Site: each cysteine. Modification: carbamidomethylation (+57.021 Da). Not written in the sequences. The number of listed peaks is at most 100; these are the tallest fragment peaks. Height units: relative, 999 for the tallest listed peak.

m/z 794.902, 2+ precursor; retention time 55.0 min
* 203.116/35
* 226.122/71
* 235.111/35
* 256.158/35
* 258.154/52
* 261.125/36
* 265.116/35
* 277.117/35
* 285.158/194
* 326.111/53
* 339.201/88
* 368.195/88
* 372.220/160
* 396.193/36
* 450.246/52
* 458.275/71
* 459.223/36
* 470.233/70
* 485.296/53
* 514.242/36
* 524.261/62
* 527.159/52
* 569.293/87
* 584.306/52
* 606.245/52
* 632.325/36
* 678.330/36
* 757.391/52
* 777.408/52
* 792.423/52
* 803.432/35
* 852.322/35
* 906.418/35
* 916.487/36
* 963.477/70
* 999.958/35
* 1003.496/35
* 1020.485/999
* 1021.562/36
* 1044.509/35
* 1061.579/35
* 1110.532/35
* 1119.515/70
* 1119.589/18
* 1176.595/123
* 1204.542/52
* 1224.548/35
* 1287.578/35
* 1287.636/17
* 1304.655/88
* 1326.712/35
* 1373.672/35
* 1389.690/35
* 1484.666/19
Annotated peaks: 1020.485 [y8], 1176.595 [y10 +GV], 1304.655 [y11 +Q], 285.158 [b3 +VGQ], 470.233 [b5 +QG], 569.293 [b6 +V], 906.418 [y7-NH3], 1287.636 [y11-NH3], 396.193 [b4-NH3]
Possible identities:
1) VGQQGVPMDFQLNR [0.90]
Chemical formula: C68H109N21O21S | Calculated monoisotopic mass: 1587.7828 Da | Explained intensity: 44% | Bond coverage: 4 of 13 | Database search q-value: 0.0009 | Measured neutral mass: 1587.789 Da

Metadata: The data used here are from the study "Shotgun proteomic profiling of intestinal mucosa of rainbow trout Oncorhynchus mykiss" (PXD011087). This one is from Oncorhynchus mykiss. Digestion: trypsin. The instrument in this experiment was TripleTOF 5600.